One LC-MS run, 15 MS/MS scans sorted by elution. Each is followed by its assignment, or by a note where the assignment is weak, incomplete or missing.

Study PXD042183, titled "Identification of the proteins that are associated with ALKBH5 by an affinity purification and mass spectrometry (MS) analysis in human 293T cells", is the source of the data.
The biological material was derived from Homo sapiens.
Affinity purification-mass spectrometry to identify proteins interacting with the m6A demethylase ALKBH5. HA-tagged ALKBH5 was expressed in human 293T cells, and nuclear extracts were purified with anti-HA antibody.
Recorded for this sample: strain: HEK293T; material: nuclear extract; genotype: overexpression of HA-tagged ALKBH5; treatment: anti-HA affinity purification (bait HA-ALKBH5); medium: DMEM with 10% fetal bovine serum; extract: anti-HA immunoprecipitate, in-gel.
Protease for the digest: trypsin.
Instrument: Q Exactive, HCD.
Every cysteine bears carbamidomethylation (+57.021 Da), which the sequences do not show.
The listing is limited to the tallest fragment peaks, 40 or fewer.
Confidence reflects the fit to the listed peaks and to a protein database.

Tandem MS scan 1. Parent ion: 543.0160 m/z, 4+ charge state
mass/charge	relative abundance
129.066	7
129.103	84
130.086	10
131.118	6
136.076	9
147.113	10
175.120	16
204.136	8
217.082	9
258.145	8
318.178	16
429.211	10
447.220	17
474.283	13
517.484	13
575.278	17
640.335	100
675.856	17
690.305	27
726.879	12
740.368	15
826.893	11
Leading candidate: RLQQQQRPEDAEDGAEGGGK
Confidence: 90%
Fragment annotation:
mz,ion
147.11,y1
204.14,y2
318.18,y4
447.22,y5
575.28,y7
690.31,y8
640.34,b10++
675.86,b11++
740.37,b12++
129.10,y1-H2O
130.09,y1-NH3
429.21,y5-H2O
129.07,internal GA

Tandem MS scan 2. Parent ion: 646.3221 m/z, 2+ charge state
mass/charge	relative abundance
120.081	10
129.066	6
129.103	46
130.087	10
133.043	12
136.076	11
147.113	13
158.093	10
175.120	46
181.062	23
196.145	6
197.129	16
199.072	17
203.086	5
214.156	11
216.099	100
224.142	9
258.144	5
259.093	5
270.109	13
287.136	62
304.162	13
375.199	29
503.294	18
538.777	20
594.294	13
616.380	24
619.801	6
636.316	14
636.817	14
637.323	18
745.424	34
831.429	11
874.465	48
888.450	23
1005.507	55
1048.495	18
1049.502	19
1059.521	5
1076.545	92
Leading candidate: SQAMEELKAER
Confidence: 99%
Fragment annotation:
mz,ion
175.12,y1
304.16,y2
375.20,y3
503.29,y4
616.38,y5
745.42,y6
874.47,y7
1005.51,y8
1076.55,y9
538.78,y9++
216.10,b2
287.14,b3
158.09,y1-NH3
1059.52,y9-NH3
594.29,y10-NH3++
199.07,b2-NH3
270.11,b3-NH3
637.32,precursor-H2O++
203.09,internal AM
259.09,internal EE

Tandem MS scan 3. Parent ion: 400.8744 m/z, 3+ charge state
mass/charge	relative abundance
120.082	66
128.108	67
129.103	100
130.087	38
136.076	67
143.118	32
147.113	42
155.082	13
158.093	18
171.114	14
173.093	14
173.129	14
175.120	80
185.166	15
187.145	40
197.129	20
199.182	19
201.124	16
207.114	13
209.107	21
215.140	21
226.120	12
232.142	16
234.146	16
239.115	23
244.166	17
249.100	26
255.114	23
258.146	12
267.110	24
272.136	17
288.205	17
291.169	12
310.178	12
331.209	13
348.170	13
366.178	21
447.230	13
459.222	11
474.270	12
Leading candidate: KDSFFSNISR
Confidence: 55%
Fragment annotation:
mz,ion
175.12,y1
158.09,y1-NH3
226.12,b2-H2O
120.08,immonium F

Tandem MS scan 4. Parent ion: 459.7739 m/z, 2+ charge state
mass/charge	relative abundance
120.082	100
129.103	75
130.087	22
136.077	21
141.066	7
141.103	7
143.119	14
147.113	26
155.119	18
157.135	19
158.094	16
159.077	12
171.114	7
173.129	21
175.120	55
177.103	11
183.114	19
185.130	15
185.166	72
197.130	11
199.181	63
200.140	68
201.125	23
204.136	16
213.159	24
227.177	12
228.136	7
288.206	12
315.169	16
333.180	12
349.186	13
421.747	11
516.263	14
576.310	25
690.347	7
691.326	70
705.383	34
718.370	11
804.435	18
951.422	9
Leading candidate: LVATSLEGK as its M+1 isotope
Confidence: 85%
Fragment annotation:
mz,ion
147.11,y1
204.14,y2
333.18,y3
705.38,y7
804.44,y8
213.16,b2
129.10,y1-H2O
130.09,y1-NH3
315.17,y3-H2O
516.26,y5-NH3
185.17,a2

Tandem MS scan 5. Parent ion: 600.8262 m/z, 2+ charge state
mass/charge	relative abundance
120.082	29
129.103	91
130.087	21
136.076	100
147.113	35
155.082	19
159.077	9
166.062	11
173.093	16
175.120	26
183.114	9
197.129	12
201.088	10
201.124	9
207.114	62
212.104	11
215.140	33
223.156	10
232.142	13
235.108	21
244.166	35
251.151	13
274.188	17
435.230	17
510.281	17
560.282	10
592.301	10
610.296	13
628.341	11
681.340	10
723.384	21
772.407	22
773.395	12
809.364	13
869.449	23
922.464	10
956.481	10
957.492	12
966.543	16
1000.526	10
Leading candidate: YASSANLHLPK
Confidence: 90%
Fragment annotation:
mz,ion
147.11,y1
244.17,y2
966.54,y9
235.11,b2
957.49,b9
129.10,y1-H2O
130.09,y1-NH3
510.28,y10-H2O++
207.11,a2
136.08,immonium Y

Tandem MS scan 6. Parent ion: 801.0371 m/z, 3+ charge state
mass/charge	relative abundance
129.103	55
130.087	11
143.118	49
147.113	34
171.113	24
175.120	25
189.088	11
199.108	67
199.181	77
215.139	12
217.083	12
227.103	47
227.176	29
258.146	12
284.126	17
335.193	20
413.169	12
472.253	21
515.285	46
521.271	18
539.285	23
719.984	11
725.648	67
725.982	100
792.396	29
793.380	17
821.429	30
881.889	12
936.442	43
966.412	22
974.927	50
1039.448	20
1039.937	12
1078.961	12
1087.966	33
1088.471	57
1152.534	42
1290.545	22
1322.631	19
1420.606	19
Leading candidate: LLPEGEETLESDDEKDEHTSK
Confidence: 90%
Fragment annotation:
mz,ion
147.11,y1
335.19,y3
472.25,y4
1290.55,y11
881.89,y15++
974.93,y17++
1039.45,y18++
1087.97,y19++
725.65,y19+++
227.18,b2
129.10,y1-H2O
130.09,y1-NH3
966.41,y17-NH3++
1078.96,y19-H2O++
199.18,a2
284.13,internal PEG
413.17,internal PEGE
725.98,y19+++ M+1
1088.47,y19++ M+1

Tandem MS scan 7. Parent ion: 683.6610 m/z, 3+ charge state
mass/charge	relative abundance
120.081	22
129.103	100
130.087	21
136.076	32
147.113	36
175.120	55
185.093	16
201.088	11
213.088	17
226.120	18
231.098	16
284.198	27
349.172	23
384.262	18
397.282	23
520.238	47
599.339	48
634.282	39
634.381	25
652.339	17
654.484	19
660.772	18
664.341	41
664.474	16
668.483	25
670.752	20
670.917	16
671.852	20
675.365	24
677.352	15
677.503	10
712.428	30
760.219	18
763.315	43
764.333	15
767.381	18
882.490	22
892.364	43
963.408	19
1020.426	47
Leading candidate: KLEEVLSTEGAEENGNSDK
Confidence: 99%
Fragment annotation:
mz,ion
147.11,y1
349.17,y3
520.24,y5
634.28,y6
763.32,y7
892.36,y8
963.41,y9
1020.43,y10
599.34,b5
712.43,b6
129.10,y1-H2O
130.09,y1-NH3
660.77,y13-NH3++
882.49,b8-H2O
201.09,internal AE
213.09,internal TE-H2O
231.10,internal TE

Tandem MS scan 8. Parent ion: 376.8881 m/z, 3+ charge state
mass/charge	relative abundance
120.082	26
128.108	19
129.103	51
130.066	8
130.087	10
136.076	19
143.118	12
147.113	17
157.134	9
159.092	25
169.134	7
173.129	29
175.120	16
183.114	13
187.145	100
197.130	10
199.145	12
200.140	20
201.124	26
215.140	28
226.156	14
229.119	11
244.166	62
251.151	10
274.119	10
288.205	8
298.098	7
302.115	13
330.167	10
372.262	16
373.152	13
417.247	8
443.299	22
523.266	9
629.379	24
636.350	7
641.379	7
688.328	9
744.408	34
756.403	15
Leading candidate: LSANQQNILK
Confidence: 85%
Fragment annotation:
mz,ion
147.11,y1
187.15,y3++
244.17,y4++
201.12,b2
129.10,y1-H2O
130.09,y1-NH3
183.11,b2-H2O
173.13,a2

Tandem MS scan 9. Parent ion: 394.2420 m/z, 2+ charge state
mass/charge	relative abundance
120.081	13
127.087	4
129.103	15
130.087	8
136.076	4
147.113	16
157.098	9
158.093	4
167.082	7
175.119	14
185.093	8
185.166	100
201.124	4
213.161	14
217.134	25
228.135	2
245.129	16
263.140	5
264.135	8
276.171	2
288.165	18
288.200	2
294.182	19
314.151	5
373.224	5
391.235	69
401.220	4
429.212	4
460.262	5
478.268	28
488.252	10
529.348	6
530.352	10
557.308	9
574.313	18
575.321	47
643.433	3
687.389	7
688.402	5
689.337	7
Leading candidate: VIPSPFK
Confidence: 99%
Fragment annotation:
mz,ion
147.11,y1
294.18,y2
391.24,y3
478.27,y4
575.32,y5
288.17,y5++
688.40,y6
213.16,b2
129.10,y1-H2O
130.09,y1-NH3
276.17,y2-H2O
373.22,y3-H2O
460.26,y4-H2O
557.31,y5-H2O
185.17,a2
157.10,internal PS-CO
167.08,internal PS-H2O
185.09,internal PS
217.13,internal PF-CO
245.13,internal PF
429.21,internal PSPF
120.08,immonium F

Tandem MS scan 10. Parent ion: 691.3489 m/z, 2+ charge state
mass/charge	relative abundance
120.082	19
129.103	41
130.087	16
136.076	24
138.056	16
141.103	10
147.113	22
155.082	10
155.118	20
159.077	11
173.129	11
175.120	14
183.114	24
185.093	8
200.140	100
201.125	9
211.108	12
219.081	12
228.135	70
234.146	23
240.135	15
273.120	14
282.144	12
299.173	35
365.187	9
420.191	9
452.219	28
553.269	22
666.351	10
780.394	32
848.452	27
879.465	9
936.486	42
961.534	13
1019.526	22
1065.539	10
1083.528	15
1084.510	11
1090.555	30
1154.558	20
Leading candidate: NLAM[Oxidation]GVNLTSMSK
Confidence: 99%
Fragment annotation:
mz,ion
147.11,y1
234.15,y2
365.19,y3
452.22,y4
553.27,y5
666.35,y6
780.39,y7
879.47,y8
936.49,y9
1083.53,y10
1154.56,y11
228.14,b2
299.17,b3
129.10,y1-H2O
130.09,y1-NH3
1019.53,y10-CH4SO
1090.56,y11-CH4SO
211.11,b2-NH3
282.14,b3-NH3
200.14,a2
219.08,internal AM[Oxidation]

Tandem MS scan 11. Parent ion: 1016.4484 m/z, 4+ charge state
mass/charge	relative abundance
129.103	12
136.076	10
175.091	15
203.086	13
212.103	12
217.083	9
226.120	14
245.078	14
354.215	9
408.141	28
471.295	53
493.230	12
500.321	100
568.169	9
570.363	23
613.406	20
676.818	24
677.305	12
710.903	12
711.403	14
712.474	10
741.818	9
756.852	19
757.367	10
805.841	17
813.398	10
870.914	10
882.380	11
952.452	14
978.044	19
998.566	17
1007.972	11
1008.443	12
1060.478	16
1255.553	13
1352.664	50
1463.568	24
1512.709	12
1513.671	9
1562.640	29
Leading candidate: MAPPPKEVEEDSEDEEMSEDEEDDSSGEEVVIPQKK
Confidence: 60%
Fragment annotation:
mz,ion
500.32,y4
613.41,y5
712.47,y6
952.45,y17++
1060.48,y19++
203.09,b2
129.10,y1-H2O
175.09,a2
354.22,internal PQK

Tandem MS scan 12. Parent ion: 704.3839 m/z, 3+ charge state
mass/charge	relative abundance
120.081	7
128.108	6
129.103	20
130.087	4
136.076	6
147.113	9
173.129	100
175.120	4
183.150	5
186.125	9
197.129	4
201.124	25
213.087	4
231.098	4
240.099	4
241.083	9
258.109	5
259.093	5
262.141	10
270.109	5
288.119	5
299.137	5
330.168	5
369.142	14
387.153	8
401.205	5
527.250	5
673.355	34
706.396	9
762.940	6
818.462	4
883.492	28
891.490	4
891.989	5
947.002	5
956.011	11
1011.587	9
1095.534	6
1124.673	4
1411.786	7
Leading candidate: SIEEQLGTEIKPIPSNIDK
Confidence: 99%
Fragment annotation:
mz,ion
147.11,y1
262.14,y2
673.36,y6
883.49,y8
1011.59,y9
1124.67,y10
1411.79,y13
706.40,y13++
762.94,y14++
891.49,y16++
956.01,y17++
201.12,b2
330.17,b3
129.10,y1-H2O
130.09,y1-NH3
818.46,y15-NH3++
947.00,y17-H2O++
173.13,a2
213.09,internal TE-H2O
231.10,internal TE
240.10,internal EQ-H2O
241.08,internal EE-H2O
258.11,internal EQ
259.09,internal EE
270.11,internal GTE-H2O
288.12,internal GTE
299.14,internal PSN
369.14,internal EEQ-H2O
387.15,internal EEQ
401.21,internal LGTE
527.25,internal PSNID
891.99,y16++ M+1

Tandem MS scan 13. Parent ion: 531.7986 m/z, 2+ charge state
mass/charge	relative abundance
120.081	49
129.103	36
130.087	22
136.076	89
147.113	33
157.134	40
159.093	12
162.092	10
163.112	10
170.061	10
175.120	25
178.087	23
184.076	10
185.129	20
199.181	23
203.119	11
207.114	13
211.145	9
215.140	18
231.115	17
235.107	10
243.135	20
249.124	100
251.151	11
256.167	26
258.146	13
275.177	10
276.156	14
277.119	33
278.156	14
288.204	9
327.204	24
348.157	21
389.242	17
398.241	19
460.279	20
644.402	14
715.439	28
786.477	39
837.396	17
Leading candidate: FAEATLPVSK
Confidence: 50%
Also possible: FEAATLPVSK (40%)
The peaks leave doubt about the order of one residue pair.
Fragment annotation (top candidate):
mz,ion
147.11,y1
644.40,y6
715.44,y7
348.16,b3
129.10,y1-H2O
130.09,y1-NH3
120.08,immonium F

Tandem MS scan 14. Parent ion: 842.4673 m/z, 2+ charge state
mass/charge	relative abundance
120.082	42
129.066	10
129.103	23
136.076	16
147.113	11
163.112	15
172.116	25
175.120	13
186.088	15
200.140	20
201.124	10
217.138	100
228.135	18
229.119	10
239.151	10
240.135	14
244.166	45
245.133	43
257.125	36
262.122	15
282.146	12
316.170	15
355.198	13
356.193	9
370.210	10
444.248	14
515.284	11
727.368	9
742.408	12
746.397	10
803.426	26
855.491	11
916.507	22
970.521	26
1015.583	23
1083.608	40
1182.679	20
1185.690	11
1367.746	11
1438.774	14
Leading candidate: MIAGQVLDINLAAEPK as its M+1 isotope
Confidence: 90%
Fragment annotation:
mz,ion
147.11,y1
244.17,y2
444.25,y4
515.28,y5
742.41,y7
855.49,y8
970.52,y9
1083.61,y10
1182.68,y11
1367.75,y13
1438.77,y14
245.13,b2
316.17,b3
129.10,y1-H2O
355.20,y3-H2O
217.14,a2
129.07,internal AG
186.09,internal GQ
200.14,internal QV-CO
201.12,internal LD-CO
228.14,internal QV
229.12,internal LD
257.13,internal AGQ
356.19,internal AGQV
370.21,internal IAGQ

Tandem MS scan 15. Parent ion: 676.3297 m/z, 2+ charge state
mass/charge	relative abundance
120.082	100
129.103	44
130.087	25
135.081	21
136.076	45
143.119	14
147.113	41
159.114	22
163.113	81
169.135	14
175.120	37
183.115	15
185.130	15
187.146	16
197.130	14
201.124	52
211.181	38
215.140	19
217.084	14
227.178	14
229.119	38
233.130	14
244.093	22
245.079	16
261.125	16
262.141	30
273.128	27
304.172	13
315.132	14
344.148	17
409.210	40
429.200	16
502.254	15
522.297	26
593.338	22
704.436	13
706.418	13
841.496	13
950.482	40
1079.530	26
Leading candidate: [Acetyl]-MVEDELALFDK
Confidence: 99%
Fragment annotation:
mz,ion
147.11,y1
262.14,y2
409.21,y3
522.30,y4
593.34,y5
706.42,y6
950.48,y8
1079.53,y9
273.13,b2
129.10,y1-H2O
130.09,y1-NH3
344.15,internal VED
429.20,internal DELA
120.08,immonium F